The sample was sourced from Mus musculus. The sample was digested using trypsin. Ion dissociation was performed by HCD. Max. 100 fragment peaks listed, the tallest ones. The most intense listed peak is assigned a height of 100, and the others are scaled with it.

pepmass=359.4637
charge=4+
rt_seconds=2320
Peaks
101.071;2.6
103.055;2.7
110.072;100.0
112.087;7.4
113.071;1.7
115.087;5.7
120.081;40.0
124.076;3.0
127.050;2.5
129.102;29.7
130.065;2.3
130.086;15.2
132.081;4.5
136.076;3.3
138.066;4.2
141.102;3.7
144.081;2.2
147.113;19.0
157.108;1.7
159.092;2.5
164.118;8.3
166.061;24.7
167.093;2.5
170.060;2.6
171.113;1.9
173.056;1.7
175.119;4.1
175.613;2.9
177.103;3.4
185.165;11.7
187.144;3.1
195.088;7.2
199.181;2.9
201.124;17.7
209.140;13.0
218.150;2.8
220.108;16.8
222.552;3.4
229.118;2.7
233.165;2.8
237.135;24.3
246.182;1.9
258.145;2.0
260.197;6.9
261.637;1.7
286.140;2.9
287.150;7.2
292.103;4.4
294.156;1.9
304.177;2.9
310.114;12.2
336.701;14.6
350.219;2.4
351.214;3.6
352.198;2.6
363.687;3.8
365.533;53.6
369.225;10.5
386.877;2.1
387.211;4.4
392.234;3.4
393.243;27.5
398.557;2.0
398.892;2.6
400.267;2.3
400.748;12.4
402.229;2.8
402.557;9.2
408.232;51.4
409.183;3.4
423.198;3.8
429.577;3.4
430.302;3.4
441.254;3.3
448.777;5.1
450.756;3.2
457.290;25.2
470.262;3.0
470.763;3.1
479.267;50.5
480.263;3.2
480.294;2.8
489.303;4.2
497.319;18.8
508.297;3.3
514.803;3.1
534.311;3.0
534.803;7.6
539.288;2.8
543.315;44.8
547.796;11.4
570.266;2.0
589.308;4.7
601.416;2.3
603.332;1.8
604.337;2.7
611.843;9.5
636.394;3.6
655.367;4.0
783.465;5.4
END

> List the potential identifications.
LVHGDIFRPPRK
Probability correct: 99%

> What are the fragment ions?
  110.072 imm. H
  408.232 y10 3+
  543.315 y9 2+
  120.081 imm. F
  129.102 y1-H2O
  457.290 y7 2+
  237.135 internal VH
  147.113 y1
  497.319 y4
  201.124 internal DI-CO
  130.086 y1-NH3
  209.140 internal VH-CO
  400.748 y6 2+
  310.114 internal HGD
  185.165 a2
  611.843 y10 2+
  534.803 y9-NH3 2+
  112.087 imm. R-NH3
  195.088 internal HG
  783.465 y6-NH3
  448.777 y7-NH3 2+
  423.198 internal HGDI
  636.394 y5-NH3
  351.214 internal RPP
  392.234 y6-NH3 2+
  409.183 internal VHGD
  441.254 y11 3+
  514.803 y8 2+
  534.311 y9-H2O 2+
  175.613 b3 2+
  304.177 internal FR
  286.140 internal GDI
  480.294 y4-NH3
  229.118 internal DI
  167.093 internal HG-CO
  350.219 b3
  400.267 y3
  294.156 internal VHG
  603.332 y10-NH3 2+
  261.637 b5 2+
  173.056 internal GD

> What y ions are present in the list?
y1, y3, y4, y6, y7, y8, y9, y10 and y11.

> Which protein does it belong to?
Transmembrane 9 superfamily member 2 (Tm9sf2, P58021), residues 349 to 360.